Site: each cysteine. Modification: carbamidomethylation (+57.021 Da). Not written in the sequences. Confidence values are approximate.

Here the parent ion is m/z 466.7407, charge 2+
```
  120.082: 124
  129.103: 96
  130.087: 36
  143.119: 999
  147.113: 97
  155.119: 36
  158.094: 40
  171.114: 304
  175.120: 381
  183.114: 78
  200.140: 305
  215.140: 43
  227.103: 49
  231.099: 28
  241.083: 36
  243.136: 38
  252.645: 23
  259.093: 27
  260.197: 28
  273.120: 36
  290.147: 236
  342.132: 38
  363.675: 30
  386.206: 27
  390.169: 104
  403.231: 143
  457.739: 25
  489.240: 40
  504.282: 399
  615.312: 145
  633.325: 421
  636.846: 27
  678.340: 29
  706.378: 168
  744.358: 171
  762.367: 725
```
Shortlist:
- GLEETLDR	confident
PTMs: none | Molecular formula: C38H65N11O16 | Calculated monoisotopic mass: 931.4611 Da | Mass error: +6.2 ppm | Matched intensity: 77% | Bond coverage: 6 of 7 | Observed mass: 931.467 Da | Stretches of unproven order: G1-L2
Peak labels: 175.120 -> y1+, 290.147 -> y2+, 403.231 -> y3+, 504.282 -> y4+, 252.645 -> y4++, 633.325 -> y5+, 762.367 -> y6+, 171.114 -> b2+, 158.094 -> y1-NH3+, 273.120 -> y2-NH3+, 386.206 -> y3-NH3+, 615.312 -> y5-H2O+, 744.358 -> y6-H2O+, 143.119 -> a2+, 457.739 -> prec-H2O++, 215.140 -> internal TL, 231.099 -> internal ET, 241.083 -> internal EE-H2O, 243.136 -> internal LE, 259.093 -> internal EE

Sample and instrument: organism=Arabidopsis thaliana. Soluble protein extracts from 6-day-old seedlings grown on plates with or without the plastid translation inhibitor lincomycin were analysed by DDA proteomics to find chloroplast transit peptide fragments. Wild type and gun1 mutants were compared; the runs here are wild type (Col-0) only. Protease for the digest: trypsin. For these measurements the instrument was Q Exactive.